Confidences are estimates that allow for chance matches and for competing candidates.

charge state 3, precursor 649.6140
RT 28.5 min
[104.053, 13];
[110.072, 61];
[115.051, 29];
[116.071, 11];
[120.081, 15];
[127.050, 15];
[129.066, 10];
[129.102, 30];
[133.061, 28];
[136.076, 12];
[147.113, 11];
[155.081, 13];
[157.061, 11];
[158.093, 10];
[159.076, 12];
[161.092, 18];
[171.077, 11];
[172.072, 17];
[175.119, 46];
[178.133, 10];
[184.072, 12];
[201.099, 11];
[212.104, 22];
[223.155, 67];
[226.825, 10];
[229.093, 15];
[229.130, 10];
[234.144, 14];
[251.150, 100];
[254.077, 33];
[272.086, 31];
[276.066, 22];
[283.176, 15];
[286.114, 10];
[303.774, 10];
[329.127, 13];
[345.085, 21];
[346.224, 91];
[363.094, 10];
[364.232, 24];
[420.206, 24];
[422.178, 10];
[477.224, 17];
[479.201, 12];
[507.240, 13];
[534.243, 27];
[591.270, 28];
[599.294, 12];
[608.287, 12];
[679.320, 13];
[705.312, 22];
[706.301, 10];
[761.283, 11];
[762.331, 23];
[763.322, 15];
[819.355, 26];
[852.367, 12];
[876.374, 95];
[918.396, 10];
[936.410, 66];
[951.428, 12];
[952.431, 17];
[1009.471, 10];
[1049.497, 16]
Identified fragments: 175.119 is y1 +R, 420.206 is y4 +GGM, 477.224 is y5 +G, 534.243 is y6 +G, 591.270 is y7 +G, 705.312 is y9 +GG, 762.331 is y10 +G, 819.355 is y11 +G, 876.374 is y12 +G, 276.066 is b2 +DC(+57.02), 363.094 is b3 +S, 761.283 is b9, 158.093 is y1-NH3, 345.085 is b3-H2O, 172.072 is int. GGG, 212.104 is int. GGP, 229.093 is int. GGGG, 104.053 is imm M
Interpretation: DC(+57.02)SLGGGGGPGGVGGGGGGGGGGMR
Probability correct: 99%
Modified residues: carbamidomethylation on C2
Elemental formula: C73H119N29O30S2
Calculated mass: 1945.8119 Da
Mass error: +4.2 ppm
Cleavages seen: 12 of 24
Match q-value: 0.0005
Measured neutral mass: 1945.820 Da
Further peaks fit a co-eluting peptide: HLIPC(+57.02)ATSGESK (2+, m/z 650.32): 147.113 is y1, 234.144 is y2, 251.150 is b2, 364.232 is b3, 507.240 is y5, 608.287 is y6, 936.410 is y9, 1049.497 is y10

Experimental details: Material from Drosophila melanogaster was analysed. Experimental condition: extract: affinity pull-down. Proteins were digested with trypsin. The peptide ions were fragmented by HCD; the mass spectrometer was Q Exactive.